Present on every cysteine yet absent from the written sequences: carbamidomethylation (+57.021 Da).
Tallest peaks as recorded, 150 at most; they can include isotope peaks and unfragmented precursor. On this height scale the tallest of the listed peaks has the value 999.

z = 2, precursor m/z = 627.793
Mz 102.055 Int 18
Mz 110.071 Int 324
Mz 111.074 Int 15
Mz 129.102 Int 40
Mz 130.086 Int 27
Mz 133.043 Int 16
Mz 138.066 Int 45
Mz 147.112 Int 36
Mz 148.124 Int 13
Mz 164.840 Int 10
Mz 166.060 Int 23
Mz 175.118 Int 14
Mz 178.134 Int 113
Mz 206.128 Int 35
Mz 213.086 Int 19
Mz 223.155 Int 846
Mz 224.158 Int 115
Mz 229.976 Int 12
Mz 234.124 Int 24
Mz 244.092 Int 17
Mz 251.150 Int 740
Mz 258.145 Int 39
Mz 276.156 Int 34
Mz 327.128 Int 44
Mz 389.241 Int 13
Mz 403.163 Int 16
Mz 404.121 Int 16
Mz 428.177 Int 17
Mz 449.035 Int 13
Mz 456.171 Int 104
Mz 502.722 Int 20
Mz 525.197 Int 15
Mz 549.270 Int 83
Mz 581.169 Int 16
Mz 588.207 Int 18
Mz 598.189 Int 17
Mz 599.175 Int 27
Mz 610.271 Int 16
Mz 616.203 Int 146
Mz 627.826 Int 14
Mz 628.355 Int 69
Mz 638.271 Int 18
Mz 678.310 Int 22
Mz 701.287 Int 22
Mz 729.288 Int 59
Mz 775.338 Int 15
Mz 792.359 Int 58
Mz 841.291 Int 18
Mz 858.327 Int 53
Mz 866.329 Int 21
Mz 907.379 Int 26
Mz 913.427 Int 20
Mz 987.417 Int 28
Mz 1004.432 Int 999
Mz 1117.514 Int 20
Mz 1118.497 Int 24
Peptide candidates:
- HLPDNECIEK - near certain, 99%
Formula: C52H83N15O19S
Theoretical neutral mass: 1253.5710 Da
Observed mass: 1253.571 Da
Labelled peaks: 102.06 is imm. E | 110.07 is imm. H | 111.07 is imm. H isotope | 129.10 is y1-H2O+ | 130.09 is y1-NH3+ | 133.04 is imm. C(cam) | 147.11 is y1+ | 213.09 is internal PD | 223.16 is a2+ | 224.16 is a2+ isotope | 244.09 is internal NE | 251.15 is b2+ | 258.15 is y2-H2O+ | 276.16 is y2+ | 327.13 is internal PDN | 389.24 is y3+ | 403.16 is internal ECI | 404.12 is internal NEC | 456.17 is internal PDNE | 502.72 is y8++ | 549.27 is y4+ | 616.20 is internal PDNEC | 678.31 is y5+ | 729.29 is internal PDNECI | 775.34 is y6-NH3+ | 792.36 is y6+ | 907.38 is y7+ | 987.42 is y8-NH3+ | 1004.43 is y8+ | 1117.51 is y9+

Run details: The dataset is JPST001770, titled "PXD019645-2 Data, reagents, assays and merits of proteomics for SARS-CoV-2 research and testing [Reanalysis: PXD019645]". Cell line proteomes, deep-scale with peptide fractionation; LC-MS/MS on an Orbitrap Fusion Lumos; reanalysed with MaxQuant. The protein sample was treated with trypsin for digestion. Source instrument: Orbitrap Fusion Lumos.